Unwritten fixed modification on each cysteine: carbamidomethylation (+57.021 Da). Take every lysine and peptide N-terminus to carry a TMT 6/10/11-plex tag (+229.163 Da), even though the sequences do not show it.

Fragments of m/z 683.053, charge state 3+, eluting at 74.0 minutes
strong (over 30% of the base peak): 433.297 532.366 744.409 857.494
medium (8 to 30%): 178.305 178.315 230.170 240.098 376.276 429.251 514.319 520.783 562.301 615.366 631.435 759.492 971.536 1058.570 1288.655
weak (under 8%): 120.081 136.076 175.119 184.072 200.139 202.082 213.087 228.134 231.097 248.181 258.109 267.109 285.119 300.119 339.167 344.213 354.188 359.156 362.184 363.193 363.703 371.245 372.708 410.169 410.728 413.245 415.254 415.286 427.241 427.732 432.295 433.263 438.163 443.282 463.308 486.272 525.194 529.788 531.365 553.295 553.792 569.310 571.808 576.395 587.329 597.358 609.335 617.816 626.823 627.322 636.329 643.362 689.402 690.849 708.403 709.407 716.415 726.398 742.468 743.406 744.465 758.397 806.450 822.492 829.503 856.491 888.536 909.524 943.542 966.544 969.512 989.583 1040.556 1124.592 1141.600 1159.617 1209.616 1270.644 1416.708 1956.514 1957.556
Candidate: NVATEINSTEQVVGK
How sure: very strong
Modifications: only the fixed ones; Calculated mass: 2046.1363 Da; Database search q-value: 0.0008; Precursor neutral mass: 2046.137 Da; Specificity: one end was not made by the enzyme; Order not shown by the fragments: none
What each peak is:
| m/z | ion |
|---|---|
| 532.37 | y(3) |
| 433.30 | y(2) |
| 744.41 | b(5) |
| 857.49 | b(6) |
| 631.44 | y(4) |
| 971.54 | b(7) |
| 376.28 | y(1) |
| 759.49 | y(5) |
| 230.17 | tag ion |
| 1058.57 | b(8) |
| 514.32 | b(3) |
| 615.37 | b(4) |
| 1288.66 | b(10) |
| 240.10 | int(EQ-H2O) |
| 228.13 | int(IN) |
| 742.47 | y(5)-NH3 |
| 443.28 | b(2) |
| 888.54 | y(6) |
| 1159.62 | b(9) |
| 258.11 | int(EQ) |
| 726.40 | b(5)-H2O |
| 1141.60 | b(9)-H2O |
| 1040.56 | b(8)-H2O |
| 231.10 | int(TE) |
| 213.09 | int(TE-H2O) |
| 716.42 | a(5) |
| 359.16 | int(TEQ) |
| 344.21 | b(1) |
| 415.29 | a(2) |
| 829.50 | a(6) |
| 597.36 | b(4)-H2O |
| 943.54 | a(7) |
| 989.58 | y(7) |
| 184.07 | int(NS-H2O) |
| 1416.71 | b(11) |
| 202.08 | int(NS) |
| 200.14 | int(IN-CO) |
| 1270.64 | b(10)-H2O |

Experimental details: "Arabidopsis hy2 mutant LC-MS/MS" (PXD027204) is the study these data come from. The biological source of the sample is Arabidopsis thaliana. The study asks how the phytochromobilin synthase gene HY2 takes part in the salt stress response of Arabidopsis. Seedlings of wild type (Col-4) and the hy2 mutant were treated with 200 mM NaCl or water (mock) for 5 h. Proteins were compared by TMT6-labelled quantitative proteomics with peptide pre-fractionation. Recorded for this sample: strain: Col-4; material: seedlings; genotype: wild type; medium: half-strength Murashige and Skoog, 1% sucrose, agar; fraction: 5. The enzyme used for digestion was trypsin. Mass spectrometer: Orbitrap Fusion Lumos. Fragmentation method: HCD.